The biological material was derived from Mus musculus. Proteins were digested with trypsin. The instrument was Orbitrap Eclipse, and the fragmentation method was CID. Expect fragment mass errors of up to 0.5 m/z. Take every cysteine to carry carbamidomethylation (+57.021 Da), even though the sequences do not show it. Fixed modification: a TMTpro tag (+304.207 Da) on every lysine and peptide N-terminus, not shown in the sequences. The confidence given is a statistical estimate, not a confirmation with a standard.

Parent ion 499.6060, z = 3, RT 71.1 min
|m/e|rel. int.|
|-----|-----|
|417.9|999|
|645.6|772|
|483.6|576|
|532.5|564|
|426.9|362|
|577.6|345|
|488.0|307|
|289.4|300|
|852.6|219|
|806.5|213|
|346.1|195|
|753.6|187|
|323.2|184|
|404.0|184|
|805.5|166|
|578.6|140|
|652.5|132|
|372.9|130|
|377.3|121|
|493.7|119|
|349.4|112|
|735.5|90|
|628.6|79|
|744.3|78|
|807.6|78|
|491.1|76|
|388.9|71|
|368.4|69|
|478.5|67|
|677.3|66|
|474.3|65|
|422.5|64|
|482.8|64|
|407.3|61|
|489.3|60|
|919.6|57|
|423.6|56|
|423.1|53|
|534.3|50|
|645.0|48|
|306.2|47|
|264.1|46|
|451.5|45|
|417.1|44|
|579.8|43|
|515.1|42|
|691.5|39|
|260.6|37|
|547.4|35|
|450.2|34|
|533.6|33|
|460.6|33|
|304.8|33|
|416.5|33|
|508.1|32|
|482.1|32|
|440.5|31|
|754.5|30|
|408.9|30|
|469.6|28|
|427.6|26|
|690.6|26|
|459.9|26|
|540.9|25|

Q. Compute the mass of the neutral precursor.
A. First m/z − 1.00728, then × 3: 1495.796 Da.

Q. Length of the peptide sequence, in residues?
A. 10 residues.

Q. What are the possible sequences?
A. EAFTVIDQNR - confident, 99%

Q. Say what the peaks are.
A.
m/z 289.4: y2
m/z 645.6: y5
m/z 323.2: y5(2+)
m/z 372.9: y6(2+)
m/z 652.5: b3
m/z 753.6: b4
m/z 377.3: b4(2+)
m/z 852.6: b5
m/z 426.9: b5(2+)
m/z 483.6: b6(2+)
m/z 488.0: y8-H2O(2+)
m/z 735.5: b4-H2O
m/z 417.9: b5-H2O(2+)
m/z 532.5: y4 or y9(2+)
m/z 493.7: precursor-H2O(3+)
m/z 754.5: b4 13C

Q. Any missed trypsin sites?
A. Count: 0.